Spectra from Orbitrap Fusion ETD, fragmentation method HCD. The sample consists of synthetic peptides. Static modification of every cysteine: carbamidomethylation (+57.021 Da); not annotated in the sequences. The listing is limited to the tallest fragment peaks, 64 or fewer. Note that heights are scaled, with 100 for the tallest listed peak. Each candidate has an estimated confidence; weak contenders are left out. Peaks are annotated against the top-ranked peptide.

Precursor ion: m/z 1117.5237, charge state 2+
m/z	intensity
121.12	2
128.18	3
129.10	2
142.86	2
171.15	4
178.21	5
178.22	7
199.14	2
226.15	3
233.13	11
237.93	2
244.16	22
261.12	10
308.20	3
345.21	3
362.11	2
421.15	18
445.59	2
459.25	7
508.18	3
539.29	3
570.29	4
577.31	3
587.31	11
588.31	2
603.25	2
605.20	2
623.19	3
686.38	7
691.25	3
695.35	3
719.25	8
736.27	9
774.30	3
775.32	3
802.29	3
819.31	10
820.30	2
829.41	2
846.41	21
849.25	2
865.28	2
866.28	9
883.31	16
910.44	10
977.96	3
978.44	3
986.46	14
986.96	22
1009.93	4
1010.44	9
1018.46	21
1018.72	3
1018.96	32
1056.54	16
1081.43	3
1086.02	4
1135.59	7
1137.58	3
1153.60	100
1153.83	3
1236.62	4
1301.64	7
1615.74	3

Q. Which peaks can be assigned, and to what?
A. 244.16: y2 +PK, 345.21: y3 +T, 587.31: y5 +QN, 686.38: y6 +V, 846.41: y7 +C, 1056.54: y9 +PI, 1153.60: y10 +P, 577.31: y10++, 1615.74: y14, 1018.46: y17++ +PYC, 199.14: b2 +VV, 459.25: b4 +PY, 1081.43: b9, 129.10: y1-H2O, 226.15: y2-H2O, 570.29: y5-NH3, 1135.59: y10-H2O, 1236.62: y11-CH4SO, 986.46: y17-CH4SO++, 1009.93: y17-NH3++, 171.15: a2, 233.13: internal PY-CO, 261.12: internal PY, 308.20: internal PPI, 362.11: internal CSN, 421.15: internal PYC, 508.18: internal PYCS, 695.35: internal PPICVQ, 736.27: internal PYCSNN, 986.96: y17-CH4SO++ isotope, 1018.96: y17++ isotope

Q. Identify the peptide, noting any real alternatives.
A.
1. VVPYCSNNM(+15.99)PPICVQNTPK	confident, 99%